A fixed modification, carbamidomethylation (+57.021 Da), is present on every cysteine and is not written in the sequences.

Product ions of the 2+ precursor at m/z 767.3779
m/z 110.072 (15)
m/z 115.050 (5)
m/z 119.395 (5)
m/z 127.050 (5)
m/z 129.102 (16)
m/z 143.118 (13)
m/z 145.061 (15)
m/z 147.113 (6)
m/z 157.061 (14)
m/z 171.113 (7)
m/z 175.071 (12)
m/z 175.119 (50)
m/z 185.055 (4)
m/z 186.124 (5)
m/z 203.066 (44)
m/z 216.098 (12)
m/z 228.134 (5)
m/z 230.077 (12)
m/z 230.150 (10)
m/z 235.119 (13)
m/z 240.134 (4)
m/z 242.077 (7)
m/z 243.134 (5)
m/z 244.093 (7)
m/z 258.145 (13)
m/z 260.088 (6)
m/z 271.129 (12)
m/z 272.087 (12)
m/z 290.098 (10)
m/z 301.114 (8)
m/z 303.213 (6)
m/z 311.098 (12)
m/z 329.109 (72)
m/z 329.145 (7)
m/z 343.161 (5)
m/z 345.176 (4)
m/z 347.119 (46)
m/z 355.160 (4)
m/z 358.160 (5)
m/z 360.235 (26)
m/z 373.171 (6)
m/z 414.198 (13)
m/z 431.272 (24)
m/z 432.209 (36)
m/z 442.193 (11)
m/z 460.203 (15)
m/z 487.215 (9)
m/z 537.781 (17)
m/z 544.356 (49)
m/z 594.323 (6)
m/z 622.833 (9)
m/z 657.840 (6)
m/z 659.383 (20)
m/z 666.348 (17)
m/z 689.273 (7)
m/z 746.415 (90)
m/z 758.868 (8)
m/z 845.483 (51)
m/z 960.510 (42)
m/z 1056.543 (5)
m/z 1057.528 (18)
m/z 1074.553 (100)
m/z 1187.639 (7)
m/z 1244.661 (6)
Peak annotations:
- y1 +R, 175.119
- y2 +K, 303.213
- y3 +G, 360.235
- y4 +A, 431.272
- y5 +L, 544.356
- y6 +D, 659.383
- y7 +S, 746.415
- y8 +V, 845.483
- y9 +D, 960.510
- y10 +N, 1074.553
- y10++, 537.781
- y11 +I, 1187.639
- y11++, 594.323
- y12 +G, 1244.661
- y12++, 622.833
- y13++ +S, 666.348
- b2 +SD, 203.066
- b3 +S, 290.098
- b4 +G, 347.119
- b5 +I, 460.203
- b7 +ND, 689.273
- y10-H2O, 1056.543
- y10-NH3, 1057.528
- y13-NH3++, 657.840
- b2-H2O, 185.055
- b3-H2O, 272.087
- b4-H2O, 329.109
- b5-H2O, 442.193
- a2, 175.071
- a5, 432.209
- p-NH3++, 758.868
- internal SG-H2O, 127.050
- internal GI-CO, 143.118
- internal SG, 145.061
- internal GI, 171.113
- internal GK, 186.124
- internal IN, 228.134
- internal ND, 230.077
- internal SGI-H2O, 240.134
- internal DSG-H2O, 242.077
- internal SGI, 258.145
- internal DSG, 260.088
- internal NDV, 329.145
- internal IND, 343.161
- internal DSGI, 373.171
Proposed peptides: {"SDSGINDVSDLAGKR": "99%"}
Elemental formula: C61H104N20O26
Bond coverage: 13 of 14
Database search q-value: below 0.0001
Observed mass: 1532.741 Da
Order not shown by the fragments: S1-D2

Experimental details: Sampled organism(s): Aliivibrio salmonicida LFI1238. Sample conditions: strain: LFI1238; medium: minimal medium with 1% beta-chitin as sole carbon source; time: mid-exponential phase. The proteins were cleaved with trypsin. Instrument: Q Exactive, HCD.